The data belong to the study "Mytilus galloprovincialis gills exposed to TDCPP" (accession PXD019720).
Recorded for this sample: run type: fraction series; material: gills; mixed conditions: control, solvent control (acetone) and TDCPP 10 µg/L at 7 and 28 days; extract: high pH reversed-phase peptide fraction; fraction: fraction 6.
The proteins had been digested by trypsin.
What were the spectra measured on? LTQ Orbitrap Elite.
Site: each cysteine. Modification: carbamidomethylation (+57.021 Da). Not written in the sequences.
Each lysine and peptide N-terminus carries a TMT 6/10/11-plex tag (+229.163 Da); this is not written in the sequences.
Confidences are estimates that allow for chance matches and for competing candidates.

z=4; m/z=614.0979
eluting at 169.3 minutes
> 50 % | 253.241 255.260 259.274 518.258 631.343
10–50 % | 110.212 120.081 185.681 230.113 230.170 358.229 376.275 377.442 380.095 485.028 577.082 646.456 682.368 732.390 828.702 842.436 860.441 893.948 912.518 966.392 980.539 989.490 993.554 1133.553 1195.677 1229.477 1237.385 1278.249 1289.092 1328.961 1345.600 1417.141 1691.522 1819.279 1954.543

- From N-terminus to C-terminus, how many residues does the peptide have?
  Its length is 14 residues.

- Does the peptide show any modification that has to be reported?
  None.

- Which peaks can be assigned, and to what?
  518.258	b2
631.343	b3
376.275	y1
230.170	tag ion
989.490	b6
120.081	imm. F
358.229	b1
842.436	b5-H2O
732.390	b4
860.441	b5

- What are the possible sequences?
  - QCLTQELFDQLKDK (confidence 99%)

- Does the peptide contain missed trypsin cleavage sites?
  Total missed: 1 (after K12).

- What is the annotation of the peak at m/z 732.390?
  The peak at m/z 732.390 belongs to b4, i.e. the first 4 residues (QCLT), charge 1+.

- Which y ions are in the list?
  y1.

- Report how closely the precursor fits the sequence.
  The calculated m/z is 614.0974, so the error is +0.8 ppm.